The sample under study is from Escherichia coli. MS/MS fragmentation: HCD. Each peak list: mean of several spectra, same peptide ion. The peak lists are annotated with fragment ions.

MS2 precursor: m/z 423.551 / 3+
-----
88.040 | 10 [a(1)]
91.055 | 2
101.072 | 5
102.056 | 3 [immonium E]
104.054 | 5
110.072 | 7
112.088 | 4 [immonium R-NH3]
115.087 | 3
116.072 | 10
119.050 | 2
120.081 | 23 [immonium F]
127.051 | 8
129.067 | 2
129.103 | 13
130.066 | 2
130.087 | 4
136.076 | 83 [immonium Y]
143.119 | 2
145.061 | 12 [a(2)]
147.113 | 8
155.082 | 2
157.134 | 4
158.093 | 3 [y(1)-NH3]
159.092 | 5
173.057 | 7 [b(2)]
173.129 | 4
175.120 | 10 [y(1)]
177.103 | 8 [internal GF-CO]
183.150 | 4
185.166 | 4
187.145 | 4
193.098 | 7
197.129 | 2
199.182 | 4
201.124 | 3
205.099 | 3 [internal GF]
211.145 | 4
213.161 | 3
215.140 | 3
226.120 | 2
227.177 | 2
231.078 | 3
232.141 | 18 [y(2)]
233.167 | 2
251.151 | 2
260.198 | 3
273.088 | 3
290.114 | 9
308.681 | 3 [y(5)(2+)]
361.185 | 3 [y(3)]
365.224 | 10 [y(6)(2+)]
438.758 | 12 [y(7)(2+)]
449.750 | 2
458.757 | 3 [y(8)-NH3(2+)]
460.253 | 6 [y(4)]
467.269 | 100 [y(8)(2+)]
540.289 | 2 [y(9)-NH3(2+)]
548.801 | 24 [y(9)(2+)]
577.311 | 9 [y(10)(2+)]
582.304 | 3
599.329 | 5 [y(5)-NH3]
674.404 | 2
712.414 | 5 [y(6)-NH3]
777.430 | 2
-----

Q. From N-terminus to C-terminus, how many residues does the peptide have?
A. A total of 11 residues.

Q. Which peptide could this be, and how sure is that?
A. DGYGFLRVEGR
Posterior probability: 99%

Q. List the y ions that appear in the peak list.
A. y1, y2, y3, y4, y5, y6, y7, y8, y9 and y10.